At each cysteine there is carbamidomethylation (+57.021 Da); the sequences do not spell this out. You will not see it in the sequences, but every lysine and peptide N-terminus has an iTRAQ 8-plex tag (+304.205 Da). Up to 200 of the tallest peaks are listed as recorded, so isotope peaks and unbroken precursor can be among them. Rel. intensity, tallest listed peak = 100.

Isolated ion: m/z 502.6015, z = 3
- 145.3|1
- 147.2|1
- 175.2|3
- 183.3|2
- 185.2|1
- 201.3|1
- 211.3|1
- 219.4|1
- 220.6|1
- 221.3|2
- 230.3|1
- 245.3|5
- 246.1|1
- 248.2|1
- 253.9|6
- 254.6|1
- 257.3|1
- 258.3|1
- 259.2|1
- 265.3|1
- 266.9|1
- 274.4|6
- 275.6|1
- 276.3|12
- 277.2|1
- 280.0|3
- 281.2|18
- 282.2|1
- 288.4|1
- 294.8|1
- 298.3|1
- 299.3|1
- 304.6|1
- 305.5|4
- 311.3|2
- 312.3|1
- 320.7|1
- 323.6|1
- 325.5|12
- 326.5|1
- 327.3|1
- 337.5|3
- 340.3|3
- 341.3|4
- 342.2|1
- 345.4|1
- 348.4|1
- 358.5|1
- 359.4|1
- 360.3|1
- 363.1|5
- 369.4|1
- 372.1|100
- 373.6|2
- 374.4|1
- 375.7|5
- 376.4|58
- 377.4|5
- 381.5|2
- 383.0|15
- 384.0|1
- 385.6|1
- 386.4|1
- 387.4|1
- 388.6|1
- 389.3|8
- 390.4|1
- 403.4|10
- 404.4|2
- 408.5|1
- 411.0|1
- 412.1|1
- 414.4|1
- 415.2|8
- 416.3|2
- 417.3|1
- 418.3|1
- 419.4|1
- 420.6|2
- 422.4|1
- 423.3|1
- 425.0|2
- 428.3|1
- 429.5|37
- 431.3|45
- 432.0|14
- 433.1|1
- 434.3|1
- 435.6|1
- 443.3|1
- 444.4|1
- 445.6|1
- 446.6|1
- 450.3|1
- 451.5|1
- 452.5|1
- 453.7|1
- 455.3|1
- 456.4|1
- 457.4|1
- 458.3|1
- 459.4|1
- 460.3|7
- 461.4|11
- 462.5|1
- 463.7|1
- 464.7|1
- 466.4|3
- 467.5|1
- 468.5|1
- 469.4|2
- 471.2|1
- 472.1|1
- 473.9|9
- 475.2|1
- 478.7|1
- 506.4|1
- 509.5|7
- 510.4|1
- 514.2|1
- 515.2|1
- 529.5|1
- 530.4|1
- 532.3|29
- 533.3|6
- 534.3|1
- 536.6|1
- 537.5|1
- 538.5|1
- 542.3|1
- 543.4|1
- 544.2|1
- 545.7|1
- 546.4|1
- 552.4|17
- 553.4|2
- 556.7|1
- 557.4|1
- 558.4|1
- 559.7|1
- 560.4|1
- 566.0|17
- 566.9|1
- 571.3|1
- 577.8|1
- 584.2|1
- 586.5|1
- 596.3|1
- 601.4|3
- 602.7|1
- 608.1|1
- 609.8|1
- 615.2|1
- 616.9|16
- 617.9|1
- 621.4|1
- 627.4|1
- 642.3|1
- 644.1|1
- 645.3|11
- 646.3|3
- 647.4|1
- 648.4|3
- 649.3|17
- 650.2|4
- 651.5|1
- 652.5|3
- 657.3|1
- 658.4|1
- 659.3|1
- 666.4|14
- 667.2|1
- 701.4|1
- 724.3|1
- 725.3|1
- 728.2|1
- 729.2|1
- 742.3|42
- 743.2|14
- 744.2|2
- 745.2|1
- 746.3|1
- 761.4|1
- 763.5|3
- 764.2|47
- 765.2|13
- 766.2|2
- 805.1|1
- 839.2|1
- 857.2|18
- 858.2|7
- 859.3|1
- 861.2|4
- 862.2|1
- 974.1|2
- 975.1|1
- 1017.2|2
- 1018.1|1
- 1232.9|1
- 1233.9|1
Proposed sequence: ALCDPLEEVR (99%)
Mods: only the fixed ones | Calculated mass: 1504.7862 Da | Mass error: -2.4 ppm | Explained intensity: 68% | Backbone bonds with an ion: 9 of 9 | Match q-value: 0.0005 | Precursor neutral mass: 1504.783 Da | Order not fixed by the main ion series: none
Fragment matches: {"372.1": "y6²⁺", "376.4": "b1", "764.2": "b4", "431.3": "b5²⁺", "742.3": "y6", "429.5": "y7²⁺", "532.3": "y4", "857.2": "y7", "552.4": "b7²⁺", "566.0": "y9²⁺", "649.3": "b3", "616.9": "b8²⁺", "383.0": "b4²⁺", "743.2": "y6+i", "666.4": "b9²⁺", "765.2": "b4+i", "645.3": "y5", "461.4": "a2", "403.4": "y3", "858.2": "y7+i", "509.5": "y8²⁺", "533.3": "y4+i", "377.4": "b1+i", "650.2": "b3+i", "175.2": "y1", "646.3": "y5+i", "404.4": "y3+i"}

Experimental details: Taxonomy: Rattus rattus. The sample: material: INS-1E insulinoma cells; strain: INS-1E. Protein cleavage by trypsin. Spectra were recorded on LTQ Orbitrap Velos using CID fragmentation. Fragment tolerance: 0.5 m/z.